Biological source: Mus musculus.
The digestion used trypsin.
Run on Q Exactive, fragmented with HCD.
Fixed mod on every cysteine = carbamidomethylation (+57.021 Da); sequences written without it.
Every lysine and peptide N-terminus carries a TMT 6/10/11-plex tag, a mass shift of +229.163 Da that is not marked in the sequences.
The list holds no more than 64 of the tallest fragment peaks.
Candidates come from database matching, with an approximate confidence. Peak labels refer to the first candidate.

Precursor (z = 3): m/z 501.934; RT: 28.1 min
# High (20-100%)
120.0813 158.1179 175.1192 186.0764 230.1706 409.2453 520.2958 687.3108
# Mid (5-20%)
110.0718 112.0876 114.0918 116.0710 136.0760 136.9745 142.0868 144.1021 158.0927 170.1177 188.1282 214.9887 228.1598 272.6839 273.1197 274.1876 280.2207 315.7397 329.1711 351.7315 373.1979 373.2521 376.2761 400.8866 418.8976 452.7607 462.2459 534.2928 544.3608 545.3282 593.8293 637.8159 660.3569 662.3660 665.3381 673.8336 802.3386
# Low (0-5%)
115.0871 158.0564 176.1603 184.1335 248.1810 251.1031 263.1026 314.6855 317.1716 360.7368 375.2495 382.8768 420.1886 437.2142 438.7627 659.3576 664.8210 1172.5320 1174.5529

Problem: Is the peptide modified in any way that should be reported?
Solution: Nope.

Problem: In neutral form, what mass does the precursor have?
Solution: 1502.780 Da, i.e. (m/z − 1.00728) × 3.

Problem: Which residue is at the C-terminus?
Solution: Arginine, i.e. R.

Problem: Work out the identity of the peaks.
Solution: {"y1": 175.1192, "intact tag": 230.1706, "b3^2": 409.2453, "y5": 687.3108, "imm F": 120.0813, "b2^2": 351.7315, "y1-NH3": 158.0927, "b4^2": 452.7607, "imm Y": 136.0760, "imm R-NH3": 112.0876, "b7^2": 665.3381, "b5^2": 534.2928, "y2-NH3": 273.1197, "y6": 802.3386, "y3-NH3": 420.1886, "y3": 437.2142, "int. SY": 251.1031, "int. FD": 263.1026}

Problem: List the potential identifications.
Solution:
#1 KDDSYFDR - 0.98

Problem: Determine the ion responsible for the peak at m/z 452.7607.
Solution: m/z 452.7607 = b4^2; the first 4 residues (KDDS), charge 2+.

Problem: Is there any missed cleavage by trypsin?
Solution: 1 in total, after K1.

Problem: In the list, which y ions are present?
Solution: y1, y3, y5 and y6.

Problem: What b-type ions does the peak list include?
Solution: b2, b3, b4, b5 and b7.